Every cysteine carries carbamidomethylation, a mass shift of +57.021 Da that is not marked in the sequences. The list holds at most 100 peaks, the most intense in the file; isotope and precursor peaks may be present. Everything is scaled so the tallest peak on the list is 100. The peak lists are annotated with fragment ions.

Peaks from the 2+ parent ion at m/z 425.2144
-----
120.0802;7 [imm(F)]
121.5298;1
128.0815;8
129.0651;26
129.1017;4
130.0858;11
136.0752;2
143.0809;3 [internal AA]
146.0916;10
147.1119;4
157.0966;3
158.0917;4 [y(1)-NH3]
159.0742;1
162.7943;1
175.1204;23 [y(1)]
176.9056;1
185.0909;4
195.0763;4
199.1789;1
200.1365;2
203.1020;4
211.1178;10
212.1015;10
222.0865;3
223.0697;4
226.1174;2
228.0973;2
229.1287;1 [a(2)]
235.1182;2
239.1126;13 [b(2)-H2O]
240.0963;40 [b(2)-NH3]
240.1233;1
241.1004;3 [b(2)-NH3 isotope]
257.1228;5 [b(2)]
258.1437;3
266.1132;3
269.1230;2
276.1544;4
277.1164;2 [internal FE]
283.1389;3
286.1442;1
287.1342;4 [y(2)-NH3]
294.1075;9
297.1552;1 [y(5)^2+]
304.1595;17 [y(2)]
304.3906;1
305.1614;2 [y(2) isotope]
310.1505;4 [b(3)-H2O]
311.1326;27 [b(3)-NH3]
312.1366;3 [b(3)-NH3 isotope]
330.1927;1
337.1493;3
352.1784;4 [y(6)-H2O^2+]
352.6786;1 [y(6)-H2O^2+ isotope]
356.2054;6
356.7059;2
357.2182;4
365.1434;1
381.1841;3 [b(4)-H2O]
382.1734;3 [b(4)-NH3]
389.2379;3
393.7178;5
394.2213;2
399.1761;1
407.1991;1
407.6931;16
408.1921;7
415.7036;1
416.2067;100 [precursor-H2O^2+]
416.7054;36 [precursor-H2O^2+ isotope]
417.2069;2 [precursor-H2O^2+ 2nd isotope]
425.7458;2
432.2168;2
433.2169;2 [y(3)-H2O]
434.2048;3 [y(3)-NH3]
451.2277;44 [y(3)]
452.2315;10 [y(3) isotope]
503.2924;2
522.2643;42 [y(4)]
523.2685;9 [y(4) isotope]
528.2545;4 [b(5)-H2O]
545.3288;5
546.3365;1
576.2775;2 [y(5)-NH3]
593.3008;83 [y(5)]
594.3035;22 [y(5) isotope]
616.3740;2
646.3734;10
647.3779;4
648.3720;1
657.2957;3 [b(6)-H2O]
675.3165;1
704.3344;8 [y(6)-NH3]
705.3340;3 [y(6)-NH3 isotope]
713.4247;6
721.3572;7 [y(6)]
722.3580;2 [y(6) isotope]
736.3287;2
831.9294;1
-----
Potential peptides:
* QQAAFER | near certain, 99%
Formula: C36H56N12O12
Theoretical neutral mass: 848.4141 Da
Mass error: +0.2 ppm
Intensity explained: 69%
Protein's organism: Caenorhabditis elegans
Measured neutral mass: 848.414 Da
Order not shown by the fragments: none

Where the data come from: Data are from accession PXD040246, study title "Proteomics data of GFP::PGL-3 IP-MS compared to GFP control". The biological source of the sample is Caenorhabditis elegans. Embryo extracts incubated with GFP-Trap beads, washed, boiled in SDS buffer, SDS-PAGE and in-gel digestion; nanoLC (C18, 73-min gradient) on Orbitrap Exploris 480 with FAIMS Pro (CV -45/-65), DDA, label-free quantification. Recorded for this sample: material: embryos; treatment: heat stress (26 °C); extract: GFP-Trap immunoprecipitation. For digestion, trypsin was used. MS/MS on Orbitrap Exploris 480, fragmentation by HCD.